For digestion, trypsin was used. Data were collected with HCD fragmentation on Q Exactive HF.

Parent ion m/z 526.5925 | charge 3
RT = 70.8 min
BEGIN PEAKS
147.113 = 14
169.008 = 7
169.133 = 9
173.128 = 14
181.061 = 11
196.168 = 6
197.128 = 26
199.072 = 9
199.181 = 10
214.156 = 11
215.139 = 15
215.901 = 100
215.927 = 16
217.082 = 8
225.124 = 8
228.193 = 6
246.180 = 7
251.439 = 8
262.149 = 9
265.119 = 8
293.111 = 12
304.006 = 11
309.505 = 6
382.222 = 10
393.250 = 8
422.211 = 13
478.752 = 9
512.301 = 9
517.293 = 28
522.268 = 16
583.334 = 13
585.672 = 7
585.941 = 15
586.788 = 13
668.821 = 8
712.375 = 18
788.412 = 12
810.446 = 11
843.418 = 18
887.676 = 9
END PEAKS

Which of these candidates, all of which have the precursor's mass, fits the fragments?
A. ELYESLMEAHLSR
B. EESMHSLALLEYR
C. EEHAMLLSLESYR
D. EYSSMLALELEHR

It's A: ELYESLMEAHLSR.

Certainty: confident, 99%
Explained peaks: y2 at 262.149 | y4 at 512.301 | y5 at 583.334 | y6 at 712.375 | y7 at 843.418 | y7++ at 422.211 | y8++ at 478.752 | y9++ at 522.268 | y10++ at 586.788 | b2-H2O at 225.124 | a2 at 215.139